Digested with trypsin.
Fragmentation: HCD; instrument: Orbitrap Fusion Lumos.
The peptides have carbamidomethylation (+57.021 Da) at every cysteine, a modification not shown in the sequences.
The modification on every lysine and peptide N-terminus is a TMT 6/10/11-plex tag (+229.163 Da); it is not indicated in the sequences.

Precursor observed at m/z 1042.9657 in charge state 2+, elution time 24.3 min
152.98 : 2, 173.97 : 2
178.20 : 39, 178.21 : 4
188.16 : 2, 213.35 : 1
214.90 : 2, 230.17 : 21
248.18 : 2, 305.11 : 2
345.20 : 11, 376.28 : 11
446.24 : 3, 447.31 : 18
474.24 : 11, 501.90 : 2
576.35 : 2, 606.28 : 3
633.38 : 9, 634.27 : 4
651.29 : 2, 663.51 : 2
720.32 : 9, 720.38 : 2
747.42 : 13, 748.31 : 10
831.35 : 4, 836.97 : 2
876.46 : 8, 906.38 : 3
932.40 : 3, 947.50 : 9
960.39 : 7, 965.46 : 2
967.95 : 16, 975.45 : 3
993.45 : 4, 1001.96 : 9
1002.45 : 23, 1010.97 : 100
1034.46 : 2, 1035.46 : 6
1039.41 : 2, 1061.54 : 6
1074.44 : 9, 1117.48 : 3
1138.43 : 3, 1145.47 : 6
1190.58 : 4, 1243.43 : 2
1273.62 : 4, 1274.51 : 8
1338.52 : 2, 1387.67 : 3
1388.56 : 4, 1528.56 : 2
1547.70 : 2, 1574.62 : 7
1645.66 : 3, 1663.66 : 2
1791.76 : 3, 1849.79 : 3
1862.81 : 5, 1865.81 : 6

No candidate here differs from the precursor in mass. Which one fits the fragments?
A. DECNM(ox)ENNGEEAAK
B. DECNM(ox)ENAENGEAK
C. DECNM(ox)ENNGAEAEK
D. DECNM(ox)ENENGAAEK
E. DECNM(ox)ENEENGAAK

Best fit: B

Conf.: very high, 99%
Assigned peaks:
| m/z | ion |
|---|---|
| 230.17 | cleaved tag |
| 345.20 | b1 |
| 376.28 | y1 |
| 446.24 | a2 |
| 447.31 | y2 |
| 474.24 | b2 |
| 576.35 | y3 |
| 606.28 | a3 |
| 633.38 | y4 |
| 634.27 | b3 |
| 720.32 | a4 |
| 747.42 | y5 |
| 748.31 | b4 |
| 831.35 | b5-CH4SO |
| 876.46 | y6 |
| 947.50 | y7 |
| 960.39 | b6-CH4SO |
| 1010.97 | parent-CH4SO²⁺ |
| 1034.46 | parent-NH3²⁺ |
| 1061.54 | y8 |
| 1074.44 | b7-CH4SO |
| 1138.43 | b7 |
| 1145.47 | b8-CH4SO |
| 1190.58 | y9 |
| 1273.62 | y10-CH4SO |
| 1274.51 | b9-CH4SO |
| 1338.52 | b9 |
| 1387.67 | y11-CH4SO |
| 1388.56 | b10-CH4SO |
| 1547.70 | y12-CH4SO |
| 1574.62 | b12-CH4SO |
| 1645.66 | b13-CH4SO |